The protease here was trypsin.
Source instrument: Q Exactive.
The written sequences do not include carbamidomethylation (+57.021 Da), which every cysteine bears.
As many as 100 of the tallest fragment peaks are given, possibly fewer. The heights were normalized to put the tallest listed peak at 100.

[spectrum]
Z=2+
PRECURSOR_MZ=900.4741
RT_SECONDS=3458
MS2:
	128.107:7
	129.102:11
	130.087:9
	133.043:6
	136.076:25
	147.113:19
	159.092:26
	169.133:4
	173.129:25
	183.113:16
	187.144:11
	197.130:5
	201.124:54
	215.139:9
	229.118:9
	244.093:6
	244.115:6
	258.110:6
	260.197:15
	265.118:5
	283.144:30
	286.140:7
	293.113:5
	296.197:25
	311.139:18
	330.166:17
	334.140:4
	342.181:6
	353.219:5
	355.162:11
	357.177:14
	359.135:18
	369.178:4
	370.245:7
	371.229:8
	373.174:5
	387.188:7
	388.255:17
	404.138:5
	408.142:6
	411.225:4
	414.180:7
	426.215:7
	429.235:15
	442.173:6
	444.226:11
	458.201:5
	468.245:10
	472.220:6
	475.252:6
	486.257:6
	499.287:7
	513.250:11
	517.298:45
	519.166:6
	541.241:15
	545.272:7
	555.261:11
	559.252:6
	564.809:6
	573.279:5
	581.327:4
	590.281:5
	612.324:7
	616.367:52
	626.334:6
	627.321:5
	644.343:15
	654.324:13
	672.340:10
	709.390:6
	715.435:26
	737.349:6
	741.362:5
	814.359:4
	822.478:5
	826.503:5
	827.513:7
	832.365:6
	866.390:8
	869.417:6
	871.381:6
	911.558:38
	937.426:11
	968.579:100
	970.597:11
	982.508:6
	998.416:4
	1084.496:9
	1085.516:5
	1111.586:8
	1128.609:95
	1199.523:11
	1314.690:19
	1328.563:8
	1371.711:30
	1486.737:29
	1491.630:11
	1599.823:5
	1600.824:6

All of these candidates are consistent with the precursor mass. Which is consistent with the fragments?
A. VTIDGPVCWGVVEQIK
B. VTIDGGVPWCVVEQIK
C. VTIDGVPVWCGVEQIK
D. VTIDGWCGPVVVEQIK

D; VTIDGWCGPVVVEQIK. For the b and y ions, the match counts are 14 for A, 14 for B, 12 for C and 20 for D.

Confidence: very strong
Assignments: 147.113 y1, 260.197 y2, 388.255 y3, 517.298 y4, 616.367 y5, 715.435 y6, 911.558 y8, 968.579 y9, 1128.609 y10, 564.809 y10^2, 1314.690 y11, 1371.711 y12, 1486.737 y13, 1599.823 y14, 201.124 b2, 429.235 b4, 486.257 b5, 672.340 b6, 832.365 b7, 1085.516 b10, 129.102 y1-H2O, 130.087 y1-NH3, 370.245 y3-H2O, 371.229 y3-NH3, 499.287 y4-H2O, 1111.586 y10-NH3, 183.113 b2-H2O, 296.197 b3-H2O, 411.225 b4-H2O, 468.245 b5-H2O, 654.324 b6-H2O, 814.359 b7-H2O, 871.381 b8-H2O, 173.129 a2, 644.343 a6, 169.133 internal PV-CO, 187.144 internal TI-CO, 197.130 internal PV, 215.139 internal TI, 229.118 internal ID, 258.110 internal EQ, 286.140 internal IDG, 330.166 internal TID, 353.219 internal GPVV, 357.177 internal VEQ, 359.135 internal DGW, 387.188 internal TIDG, 404.138 internal GWC, 414.180 internal CGPV, 472.220 internal IDGW, 519.166 internal DGWC, 133.043 imm(C(cam)), 159.092 imm(W), 1600.824 y14+i
Probably co-isolated: YFYEDFAEFDADAAK (2+), giving 311.139 b2, 475.252 y5, 590.281 y6, 737.349 y7, 866.390 y8, 937.426 y9, 1084.496 y10, 1199.523 y11, 1328.563 y12, 1491.630 y13